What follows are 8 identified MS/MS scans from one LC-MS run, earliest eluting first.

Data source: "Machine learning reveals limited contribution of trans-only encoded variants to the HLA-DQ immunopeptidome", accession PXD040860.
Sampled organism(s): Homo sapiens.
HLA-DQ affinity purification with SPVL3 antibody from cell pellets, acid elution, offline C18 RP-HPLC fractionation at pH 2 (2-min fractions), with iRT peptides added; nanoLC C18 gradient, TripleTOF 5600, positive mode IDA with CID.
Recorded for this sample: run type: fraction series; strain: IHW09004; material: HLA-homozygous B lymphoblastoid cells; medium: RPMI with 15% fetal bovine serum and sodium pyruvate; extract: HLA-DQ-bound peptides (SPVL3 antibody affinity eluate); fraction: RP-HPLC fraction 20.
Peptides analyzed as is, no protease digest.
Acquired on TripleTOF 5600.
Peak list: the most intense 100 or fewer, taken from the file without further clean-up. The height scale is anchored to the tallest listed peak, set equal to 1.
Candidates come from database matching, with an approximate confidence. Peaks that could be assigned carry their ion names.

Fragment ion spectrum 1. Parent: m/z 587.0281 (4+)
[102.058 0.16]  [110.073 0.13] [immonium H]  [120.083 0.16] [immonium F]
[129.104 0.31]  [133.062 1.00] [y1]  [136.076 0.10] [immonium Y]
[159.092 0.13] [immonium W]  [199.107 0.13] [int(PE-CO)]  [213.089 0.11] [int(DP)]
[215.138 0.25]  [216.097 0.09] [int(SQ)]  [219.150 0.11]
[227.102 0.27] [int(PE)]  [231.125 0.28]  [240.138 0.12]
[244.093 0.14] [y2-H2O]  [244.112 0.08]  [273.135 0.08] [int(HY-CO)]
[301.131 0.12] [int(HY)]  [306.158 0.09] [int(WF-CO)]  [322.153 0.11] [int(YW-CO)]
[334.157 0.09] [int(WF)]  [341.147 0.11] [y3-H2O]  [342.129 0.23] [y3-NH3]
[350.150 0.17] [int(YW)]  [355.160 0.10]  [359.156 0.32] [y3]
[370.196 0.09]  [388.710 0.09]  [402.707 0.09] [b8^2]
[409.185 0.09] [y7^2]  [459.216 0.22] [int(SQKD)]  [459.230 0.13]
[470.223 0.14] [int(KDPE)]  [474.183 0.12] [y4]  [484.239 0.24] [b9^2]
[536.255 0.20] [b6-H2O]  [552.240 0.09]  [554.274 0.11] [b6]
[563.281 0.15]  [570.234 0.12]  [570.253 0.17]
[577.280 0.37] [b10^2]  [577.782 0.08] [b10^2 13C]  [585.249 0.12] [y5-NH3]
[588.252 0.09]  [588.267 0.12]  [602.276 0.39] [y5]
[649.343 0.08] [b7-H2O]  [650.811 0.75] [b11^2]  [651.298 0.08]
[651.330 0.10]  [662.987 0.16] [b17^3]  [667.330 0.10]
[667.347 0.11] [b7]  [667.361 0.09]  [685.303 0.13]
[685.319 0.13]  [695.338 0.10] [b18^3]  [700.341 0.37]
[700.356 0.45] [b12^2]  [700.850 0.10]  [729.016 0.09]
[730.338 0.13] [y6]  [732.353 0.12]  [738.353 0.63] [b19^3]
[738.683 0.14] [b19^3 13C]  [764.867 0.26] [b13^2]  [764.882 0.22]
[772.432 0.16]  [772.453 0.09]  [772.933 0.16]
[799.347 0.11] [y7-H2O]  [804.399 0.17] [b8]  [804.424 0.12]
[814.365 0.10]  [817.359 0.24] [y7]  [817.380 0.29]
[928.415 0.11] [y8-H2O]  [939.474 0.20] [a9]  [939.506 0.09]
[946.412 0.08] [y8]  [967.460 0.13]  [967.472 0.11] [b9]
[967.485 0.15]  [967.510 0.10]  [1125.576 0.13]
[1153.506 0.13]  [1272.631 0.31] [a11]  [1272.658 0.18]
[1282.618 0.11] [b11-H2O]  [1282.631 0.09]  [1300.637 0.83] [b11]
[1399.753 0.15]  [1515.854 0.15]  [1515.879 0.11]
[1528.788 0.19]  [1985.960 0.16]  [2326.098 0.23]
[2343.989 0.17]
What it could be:
1. GSGSKHLHYWFVESQKDPEN | 0.99
Mods: none
Calculated mass: 2344.0873 Da
Precursor error: -1.7 ppm
Measured neutral mass: 2344.083 Da

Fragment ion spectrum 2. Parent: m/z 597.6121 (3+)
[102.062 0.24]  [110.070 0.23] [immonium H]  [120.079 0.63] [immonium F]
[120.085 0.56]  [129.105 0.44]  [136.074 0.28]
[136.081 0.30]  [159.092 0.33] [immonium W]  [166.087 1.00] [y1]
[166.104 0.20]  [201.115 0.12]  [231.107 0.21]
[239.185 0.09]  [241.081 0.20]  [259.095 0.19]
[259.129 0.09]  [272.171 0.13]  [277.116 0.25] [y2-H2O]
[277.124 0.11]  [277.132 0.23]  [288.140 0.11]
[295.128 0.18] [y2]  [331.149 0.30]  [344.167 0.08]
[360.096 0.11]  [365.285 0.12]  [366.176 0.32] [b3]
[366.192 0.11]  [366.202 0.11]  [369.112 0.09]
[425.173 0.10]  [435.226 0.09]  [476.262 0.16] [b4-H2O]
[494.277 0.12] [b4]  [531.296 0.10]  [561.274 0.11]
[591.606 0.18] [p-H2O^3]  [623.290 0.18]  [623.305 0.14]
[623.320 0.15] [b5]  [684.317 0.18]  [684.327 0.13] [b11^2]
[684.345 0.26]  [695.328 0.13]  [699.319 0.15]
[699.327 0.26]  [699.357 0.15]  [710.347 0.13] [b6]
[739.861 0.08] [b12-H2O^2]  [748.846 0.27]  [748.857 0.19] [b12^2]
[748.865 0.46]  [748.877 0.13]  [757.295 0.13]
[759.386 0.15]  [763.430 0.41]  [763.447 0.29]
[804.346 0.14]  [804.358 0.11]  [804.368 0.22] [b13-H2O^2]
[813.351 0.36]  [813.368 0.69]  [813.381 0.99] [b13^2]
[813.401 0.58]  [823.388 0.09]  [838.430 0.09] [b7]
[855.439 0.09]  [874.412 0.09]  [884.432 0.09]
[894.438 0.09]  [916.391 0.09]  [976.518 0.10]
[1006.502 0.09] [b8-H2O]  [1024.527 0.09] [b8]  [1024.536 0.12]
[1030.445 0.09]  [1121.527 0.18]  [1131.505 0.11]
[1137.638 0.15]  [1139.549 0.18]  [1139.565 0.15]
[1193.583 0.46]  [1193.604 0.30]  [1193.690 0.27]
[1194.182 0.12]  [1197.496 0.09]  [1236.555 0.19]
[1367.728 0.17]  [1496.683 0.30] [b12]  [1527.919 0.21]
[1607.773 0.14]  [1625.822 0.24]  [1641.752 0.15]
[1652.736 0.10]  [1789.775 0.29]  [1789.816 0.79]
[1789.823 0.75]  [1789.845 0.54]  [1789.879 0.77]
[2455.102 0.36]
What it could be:
1. IDHKESKWIDDEEF | 0.99
Mods: none
Calculated mass: 1789.8159 Da
Precursor error: -0.8 ppm
Measured neutral mass: 1789.814 Da

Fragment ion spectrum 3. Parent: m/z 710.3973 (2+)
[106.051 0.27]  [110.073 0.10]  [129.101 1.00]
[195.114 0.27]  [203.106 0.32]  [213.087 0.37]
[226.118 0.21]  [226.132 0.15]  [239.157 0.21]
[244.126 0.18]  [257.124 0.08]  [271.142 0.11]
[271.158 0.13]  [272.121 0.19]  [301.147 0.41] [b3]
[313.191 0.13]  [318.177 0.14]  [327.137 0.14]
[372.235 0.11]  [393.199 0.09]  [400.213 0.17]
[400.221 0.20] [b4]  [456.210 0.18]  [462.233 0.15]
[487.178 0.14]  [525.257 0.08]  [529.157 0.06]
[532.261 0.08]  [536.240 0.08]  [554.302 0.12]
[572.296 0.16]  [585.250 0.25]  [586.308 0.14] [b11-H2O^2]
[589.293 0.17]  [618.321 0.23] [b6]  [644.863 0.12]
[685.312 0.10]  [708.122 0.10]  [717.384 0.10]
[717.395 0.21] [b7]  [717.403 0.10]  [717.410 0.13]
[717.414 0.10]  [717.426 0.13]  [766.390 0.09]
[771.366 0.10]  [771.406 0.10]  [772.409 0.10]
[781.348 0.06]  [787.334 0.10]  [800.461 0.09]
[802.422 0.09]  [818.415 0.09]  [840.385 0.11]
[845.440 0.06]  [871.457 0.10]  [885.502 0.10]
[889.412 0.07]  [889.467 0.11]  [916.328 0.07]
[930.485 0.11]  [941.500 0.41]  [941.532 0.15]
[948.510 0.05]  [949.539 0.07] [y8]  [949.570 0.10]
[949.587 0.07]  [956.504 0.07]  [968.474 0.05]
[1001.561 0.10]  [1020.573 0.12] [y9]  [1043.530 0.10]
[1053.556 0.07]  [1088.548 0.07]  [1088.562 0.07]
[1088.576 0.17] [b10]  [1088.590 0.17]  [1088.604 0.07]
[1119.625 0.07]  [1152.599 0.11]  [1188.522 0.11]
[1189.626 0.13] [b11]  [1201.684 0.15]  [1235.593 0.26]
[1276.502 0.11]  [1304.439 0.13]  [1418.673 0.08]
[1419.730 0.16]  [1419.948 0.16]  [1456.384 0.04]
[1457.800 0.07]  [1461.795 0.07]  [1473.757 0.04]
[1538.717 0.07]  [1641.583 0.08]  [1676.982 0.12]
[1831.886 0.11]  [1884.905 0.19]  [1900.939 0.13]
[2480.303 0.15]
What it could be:
1. KGDVAFVKDQTVI | 0.90
Mods: none
Calculated mass: 1418.7769 Da
Precursor error: +2.2 ppm
Measured neutral mass: 1418.780 Da

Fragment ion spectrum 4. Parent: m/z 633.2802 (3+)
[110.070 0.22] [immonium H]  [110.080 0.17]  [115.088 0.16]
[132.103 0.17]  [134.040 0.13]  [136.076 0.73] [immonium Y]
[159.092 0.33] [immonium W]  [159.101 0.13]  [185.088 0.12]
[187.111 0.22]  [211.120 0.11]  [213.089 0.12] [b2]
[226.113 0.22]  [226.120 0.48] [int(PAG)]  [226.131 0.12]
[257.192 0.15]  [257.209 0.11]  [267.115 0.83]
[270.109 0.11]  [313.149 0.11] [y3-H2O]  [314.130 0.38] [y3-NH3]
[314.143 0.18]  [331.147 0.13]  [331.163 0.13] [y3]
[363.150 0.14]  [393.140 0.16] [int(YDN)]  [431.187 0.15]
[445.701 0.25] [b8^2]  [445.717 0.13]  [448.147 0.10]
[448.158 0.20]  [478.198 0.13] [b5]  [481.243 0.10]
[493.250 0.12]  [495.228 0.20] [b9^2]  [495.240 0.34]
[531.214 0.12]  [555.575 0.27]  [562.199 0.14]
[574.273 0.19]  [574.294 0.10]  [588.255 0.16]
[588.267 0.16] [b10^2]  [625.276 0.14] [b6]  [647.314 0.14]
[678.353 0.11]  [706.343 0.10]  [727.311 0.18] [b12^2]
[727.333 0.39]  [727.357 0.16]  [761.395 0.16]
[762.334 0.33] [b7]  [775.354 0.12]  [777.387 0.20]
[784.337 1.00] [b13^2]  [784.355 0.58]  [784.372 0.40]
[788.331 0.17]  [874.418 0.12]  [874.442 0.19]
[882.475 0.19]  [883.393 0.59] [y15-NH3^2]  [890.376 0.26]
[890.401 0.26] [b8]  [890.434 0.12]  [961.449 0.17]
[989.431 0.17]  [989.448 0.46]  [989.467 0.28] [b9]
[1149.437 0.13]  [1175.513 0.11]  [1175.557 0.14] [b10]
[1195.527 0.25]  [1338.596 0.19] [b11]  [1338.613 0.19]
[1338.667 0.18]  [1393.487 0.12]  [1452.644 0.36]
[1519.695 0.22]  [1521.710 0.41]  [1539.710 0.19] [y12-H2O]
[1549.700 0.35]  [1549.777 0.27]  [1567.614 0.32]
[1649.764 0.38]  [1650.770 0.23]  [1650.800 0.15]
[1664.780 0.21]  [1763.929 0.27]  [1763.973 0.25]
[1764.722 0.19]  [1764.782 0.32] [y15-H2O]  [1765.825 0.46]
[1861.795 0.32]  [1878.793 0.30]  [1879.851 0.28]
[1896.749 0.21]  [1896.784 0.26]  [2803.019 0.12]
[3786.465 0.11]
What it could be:
1. DPAGHFHQVWYDNPQS | 0.99
Mods: none
Calculated mass: 1896.8180 Da
Precursor error: +0.4 ppm
Measured neutral mass: 1896.819 Da

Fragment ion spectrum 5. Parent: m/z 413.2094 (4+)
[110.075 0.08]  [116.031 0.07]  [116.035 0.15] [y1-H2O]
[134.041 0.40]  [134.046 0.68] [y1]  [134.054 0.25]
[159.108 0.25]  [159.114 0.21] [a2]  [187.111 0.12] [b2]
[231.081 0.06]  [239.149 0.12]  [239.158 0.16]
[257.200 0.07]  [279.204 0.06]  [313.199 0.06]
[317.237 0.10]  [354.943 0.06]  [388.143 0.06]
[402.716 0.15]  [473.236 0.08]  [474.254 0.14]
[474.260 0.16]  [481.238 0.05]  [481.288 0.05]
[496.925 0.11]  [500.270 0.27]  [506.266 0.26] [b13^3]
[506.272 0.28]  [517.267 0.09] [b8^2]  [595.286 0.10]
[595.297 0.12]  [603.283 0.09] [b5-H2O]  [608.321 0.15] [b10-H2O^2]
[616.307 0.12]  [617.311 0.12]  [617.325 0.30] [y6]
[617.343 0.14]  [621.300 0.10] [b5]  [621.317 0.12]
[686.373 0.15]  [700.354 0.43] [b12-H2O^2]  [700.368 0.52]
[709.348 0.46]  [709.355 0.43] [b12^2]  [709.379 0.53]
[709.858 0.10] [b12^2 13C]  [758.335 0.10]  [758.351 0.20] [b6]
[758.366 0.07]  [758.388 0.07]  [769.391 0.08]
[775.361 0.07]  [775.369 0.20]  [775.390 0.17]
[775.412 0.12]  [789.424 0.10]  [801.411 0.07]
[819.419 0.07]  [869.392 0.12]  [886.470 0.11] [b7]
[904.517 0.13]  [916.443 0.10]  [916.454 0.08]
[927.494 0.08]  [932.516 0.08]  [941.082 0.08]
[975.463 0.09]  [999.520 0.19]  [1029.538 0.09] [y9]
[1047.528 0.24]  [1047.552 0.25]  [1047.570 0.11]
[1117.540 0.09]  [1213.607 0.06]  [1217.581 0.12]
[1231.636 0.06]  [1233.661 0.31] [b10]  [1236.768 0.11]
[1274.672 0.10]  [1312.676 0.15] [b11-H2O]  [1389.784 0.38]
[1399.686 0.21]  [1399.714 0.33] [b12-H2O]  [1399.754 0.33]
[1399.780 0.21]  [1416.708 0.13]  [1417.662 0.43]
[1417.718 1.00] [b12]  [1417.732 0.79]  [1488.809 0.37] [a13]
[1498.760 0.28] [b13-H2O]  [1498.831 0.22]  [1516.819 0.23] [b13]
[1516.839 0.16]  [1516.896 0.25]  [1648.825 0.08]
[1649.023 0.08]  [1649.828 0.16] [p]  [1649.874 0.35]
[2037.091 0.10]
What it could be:
1. SVDYRHKFSLPSVD | 0.98
Mods: none
Calculated mass: 1648.8209 Da
Precursor error: -7.5 ppm
Measured neutral mass: 1648.808 Da

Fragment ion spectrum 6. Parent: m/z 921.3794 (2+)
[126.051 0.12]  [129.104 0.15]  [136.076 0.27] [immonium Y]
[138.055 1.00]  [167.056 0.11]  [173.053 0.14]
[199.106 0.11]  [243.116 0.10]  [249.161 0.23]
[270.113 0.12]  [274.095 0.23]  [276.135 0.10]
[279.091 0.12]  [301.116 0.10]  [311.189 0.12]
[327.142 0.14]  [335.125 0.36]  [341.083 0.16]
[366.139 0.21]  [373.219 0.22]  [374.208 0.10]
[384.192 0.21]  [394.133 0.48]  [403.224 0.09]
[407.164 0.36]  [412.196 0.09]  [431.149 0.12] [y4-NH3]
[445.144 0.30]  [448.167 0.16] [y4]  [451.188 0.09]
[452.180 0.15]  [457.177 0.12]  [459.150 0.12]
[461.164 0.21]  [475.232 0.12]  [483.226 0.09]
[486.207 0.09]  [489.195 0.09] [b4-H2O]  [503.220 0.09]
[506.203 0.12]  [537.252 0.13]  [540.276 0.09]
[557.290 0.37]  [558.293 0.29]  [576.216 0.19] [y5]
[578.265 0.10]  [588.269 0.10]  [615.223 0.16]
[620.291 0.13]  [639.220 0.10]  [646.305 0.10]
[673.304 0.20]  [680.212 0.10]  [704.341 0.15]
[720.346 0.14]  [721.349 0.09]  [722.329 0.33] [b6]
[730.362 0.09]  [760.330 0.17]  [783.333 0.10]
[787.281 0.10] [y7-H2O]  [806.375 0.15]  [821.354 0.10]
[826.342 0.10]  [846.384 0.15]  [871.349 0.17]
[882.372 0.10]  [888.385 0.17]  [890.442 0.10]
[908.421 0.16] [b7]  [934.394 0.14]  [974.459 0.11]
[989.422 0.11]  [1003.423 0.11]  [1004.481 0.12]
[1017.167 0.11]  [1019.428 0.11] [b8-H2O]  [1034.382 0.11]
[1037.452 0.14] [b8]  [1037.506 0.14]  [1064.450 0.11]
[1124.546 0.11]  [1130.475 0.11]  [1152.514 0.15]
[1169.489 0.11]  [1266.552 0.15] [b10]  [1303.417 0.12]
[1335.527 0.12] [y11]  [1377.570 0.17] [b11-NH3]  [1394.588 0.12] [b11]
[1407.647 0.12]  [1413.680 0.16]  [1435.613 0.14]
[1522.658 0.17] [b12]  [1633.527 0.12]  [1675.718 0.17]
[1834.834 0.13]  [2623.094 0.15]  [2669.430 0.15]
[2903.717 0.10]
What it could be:
1. DDYIKSWEDNQQGDE | 0.99
Mods: none
Calculated mass: 1840.7388 Da
Precursor error: +3.0 ppm
Measured neutral mass: 1840.744 Da

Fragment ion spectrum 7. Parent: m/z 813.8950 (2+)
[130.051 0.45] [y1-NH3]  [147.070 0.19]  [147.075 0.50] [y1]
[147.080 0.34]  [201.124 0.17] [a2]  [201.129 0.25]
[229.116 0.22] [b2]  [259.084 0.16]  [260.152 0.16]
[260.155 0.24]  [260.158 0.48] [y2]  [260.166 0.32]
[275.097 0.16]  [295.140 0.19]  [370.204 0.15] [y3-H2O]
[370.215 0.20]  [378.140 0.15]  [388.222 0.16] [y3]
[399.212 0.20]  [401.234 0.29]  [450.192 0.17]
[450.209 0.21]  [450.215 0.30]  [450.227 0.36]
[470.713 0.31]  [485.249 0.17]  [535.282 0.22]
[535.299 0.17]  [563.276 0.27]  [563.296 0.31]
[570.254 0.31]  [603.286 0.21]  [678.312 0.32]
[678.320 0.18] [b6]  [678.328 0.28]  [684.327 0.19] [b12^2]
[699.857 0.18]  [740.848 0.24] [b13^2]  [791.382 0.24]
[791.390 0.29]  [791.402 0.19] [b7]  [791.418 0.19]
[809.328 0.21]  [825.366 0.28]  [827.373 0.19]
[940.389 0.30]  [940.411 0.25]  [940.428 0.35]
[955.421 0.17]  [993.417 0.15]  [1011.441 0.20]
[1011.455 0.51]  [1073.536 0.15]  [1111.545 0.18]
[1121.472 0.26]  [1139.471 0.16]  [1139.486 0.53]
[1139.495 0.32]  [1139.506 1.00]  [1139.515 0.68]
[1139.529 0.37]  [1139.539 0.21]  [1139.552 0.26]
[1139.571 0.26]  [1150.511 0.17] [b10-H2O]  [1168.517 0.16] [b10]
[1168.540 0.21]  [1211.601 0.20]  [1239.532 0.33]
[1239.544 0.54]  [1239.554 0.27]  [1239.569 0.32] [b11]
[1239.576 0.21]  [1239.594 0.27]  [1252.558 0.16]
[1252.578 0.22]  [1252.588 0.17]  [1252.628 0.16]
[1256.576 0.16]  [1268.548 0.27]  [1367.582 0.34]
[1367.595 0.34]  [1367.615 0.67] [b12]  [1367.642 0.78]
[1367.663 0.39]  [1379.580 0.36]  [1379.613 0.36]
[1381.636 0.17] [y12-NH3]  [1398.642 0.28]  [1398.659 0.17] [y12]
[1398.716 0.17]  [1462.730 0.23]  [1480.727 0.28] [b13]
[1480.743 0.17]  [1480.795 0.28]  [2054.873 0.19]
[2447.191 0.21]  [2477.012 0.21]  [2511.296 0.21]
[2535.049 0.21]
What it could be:
1. VEPSQHIFDDAQLQ | 0.99
Mods: none
Calculated mass: 1625.7686 Da
Precursor error: +4.2 ppm
Measured neutral mass: 1625.775 Da

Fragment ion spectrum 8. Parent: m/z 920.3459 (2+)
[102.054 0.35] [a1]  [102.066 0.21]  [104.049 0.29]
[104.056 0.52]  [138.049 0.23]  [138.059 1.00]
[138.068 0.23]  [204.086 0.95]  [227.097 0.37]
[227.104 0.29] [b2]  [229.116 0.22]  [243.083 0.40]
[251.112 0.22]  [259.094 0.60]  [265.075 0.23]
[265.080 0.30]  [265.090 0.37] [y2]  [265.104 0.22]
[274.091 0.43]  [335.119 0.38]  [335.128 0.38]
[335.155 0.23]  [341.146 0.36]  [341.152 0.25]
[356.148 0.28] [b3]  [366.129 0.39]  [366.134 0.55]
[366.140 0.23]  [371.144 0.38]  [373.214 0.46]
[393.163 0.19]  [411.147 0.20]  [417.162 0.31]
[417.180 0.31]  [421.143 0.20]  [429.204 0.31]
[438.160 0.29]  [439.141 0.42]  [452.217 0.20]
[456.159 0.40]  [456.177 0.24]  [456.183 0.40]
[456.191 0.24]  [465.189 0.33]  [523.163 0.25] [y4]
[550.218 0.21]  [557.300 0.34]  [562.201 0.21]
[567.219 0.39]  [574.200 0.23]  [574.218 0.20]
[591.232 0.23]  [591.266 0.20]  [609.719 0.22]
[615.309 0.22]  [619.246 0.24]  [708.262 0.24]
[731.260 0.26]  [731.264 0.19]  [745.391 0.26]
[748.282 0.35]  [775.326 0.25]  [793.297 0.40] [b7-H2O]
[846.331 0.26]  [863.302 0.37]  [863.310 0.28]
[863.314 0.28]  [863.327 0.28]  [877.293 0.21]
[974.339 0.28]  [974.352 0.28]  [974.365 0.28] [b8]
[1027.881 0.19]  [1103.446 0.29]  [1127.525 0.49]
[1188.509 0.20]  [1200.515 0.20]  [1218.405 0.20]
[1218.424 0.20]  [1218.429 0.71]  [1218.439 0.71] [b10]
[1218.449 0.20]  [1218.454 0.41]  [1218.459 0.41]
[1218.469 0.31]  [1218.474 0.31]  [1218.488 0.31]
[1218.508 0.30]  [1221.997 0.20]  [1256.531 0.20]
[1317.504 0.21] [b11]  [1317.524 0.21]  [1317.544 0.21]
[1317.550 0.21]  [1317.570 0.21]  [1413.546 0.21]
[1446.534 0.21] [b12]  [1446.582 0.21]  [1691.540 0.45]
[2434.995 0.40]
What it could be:
1. EPEPENDYEDVEEMD | 0.90
Mods: none
Calculated mass: 1838.6676 Da
Precursor error: +5.2 ppm
Measured neutral mass: 1838.677 Da